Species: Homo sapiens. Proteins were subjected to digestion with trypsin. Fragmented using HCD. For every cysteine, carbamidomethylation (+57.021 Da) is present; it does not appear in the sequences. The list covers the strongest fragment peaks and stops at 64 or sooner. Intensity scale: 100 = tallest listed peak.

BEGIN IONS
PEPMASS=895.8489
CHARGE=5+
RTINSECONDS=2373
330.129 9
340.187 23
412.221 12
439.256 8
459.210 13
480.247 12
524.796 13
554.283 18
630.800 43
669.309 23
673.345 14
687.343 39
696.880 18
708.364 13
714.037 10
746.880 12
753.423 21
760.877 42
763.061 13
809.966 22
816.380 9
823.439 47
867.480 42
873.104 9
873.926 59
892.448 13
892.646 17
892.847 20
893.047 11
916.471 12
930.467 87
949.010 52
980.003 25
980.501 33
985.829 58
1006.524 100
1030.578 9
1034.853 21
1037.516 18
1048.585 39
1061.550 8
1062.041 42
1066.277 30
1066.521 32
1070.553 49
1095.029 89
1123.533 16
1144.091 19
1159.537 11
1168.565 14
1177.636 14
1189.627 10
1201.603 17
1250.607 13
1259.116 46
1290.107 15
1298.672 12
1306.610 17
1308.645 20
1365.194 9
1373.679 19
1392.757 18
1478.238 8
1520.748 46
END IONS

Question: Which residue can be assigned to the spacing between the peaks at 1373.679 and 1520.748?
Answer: The step is 147.069; phenylalanine (F) has residue mass 147.068 and matches it.

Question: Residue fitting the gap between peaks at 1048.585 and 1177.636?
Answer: The step is 129.051; glutamate (E) has residue mass 129.043 and matches it.

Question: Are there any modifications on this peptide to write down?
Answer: The answer is no.

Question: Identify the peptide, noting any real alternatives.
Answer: TIEDLKMYEHLFPELVDDFQDYDLISKEPKPFVFEGK
Probability: 99%

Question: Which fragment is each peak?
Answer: 480.247: y4 | 823.439: y7 | 412.221: y7++ | 1048.585: y9 | 524.796: y9++ | 1177.636: y10 | 1392.757: y12 | 696.880: y12++ | 753.423: y13++ | 809.966: y14++ | 867.480: y15++ | 949.010: y16++ | 1006.524: y17++ | 1070.553: y18++ | 714.037: y18+++ | 1144.091: y19++ | 763.061: y19+++ | 1201.603: y20++ | 1259.116: y21++ | 1308.645: y22++ | 1365.194: y23++ | 1478.238: y25++ | 985.829: y25+++ | 1034.853: y26+++ | 459.210: b4 | 1123.533: b9 | 630.800: b10++ | 1373.679: b11 | 687.343: b11++ | 1520.748: b12 | 760.877: b12++ | 873.926: b14++ | 930.467: b15++ | 980.003: b16++ | 1037.516: b17++ | 1095.029: b18++ | 1168.565: b19++ | 1290.107: b21++ | 1250.607: b31+++ | 1030.578: y9-H2O | 1061.550: y18-H2O++ | 1062.041: y18-NH3++ | 554.283: b5-H2O | 892.448: prec-NH3^5 | 330.129: internal-VDD | 340.187: internal-PEL | 439.256: internal-PELV | 669.309: internal-PELVDD | 892.646: prec-NH3^5 isotope | 892.847: prec-NH3^5 2nd isotope | 893.047: prec-NH3^5 3rd isotope | 980.501: b16++ isotope

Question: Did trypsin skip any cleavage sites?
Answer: Yes: after K6 and K27 (2 in all).

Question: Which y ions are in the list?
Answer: y4, y7, y9, y10, y12, y13, y14, y15, y16, y17, y18, y19, y20, y21, y22, y23, y25 and y26.

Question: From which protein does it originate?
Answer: Cytosolic carboxypeptidase 1 (AGTPBP1, Q9UPW5), residues 415 to 451.

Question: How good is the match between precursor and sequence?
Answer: That is an error of +2.5 ppm, since the calculated m/z is 895.8467.